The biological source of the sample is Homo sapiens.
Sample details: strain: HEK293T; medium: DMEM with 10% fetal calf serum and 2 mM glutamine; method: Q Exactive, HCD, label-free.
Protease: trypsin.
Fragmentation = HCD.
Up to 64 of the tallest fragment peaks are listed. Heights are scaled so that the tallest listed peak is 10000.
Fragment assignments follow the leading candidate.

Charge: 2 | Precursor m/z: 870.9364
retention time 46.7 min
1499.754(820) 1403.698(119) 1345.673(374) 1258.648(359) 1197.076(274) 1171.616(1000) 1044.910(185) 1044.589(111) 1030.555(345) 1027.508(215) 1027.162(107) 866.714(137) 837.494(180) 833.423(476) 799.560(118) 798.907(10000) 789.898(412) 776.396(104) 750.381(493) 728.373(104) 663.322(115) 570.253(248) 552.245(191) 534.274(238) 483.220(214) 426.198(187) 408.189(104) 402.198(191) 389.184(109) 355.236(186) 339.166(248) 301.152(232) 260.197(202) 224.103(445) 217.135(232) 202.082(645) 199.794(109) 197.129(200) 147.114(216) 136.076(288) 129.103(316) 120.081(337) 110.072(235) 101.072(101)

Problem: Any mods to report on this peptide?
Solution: Yes. Present: carbamidomethylation on C15.

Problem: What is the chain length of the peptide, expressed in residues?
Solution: Number of residues: 17.

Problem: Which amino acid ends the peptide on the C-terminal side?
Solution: K, lysine.

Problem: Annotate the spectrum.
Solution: y15++ 798.91 | y10 1171.62 | y14 1499.75 | y14++ 750.38 | y7 833.42 | b3-H2O 224.10 | y15-H2O++ 789.90 | y12 1345.67 | y11 1258.65 | y1-H2O 129.10 | b4 339.17 | b7 570.25 | y4 534.27 | y1 147.11 | b6 483.22 | y2 260.20 | b7-H2O 552.25 | int. PPGSS 426.20 | y6 776.40 | imm. Q 101.07

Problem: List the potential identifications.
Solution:
1. GSPPGSSPLQGLENC(cam)LK [99%]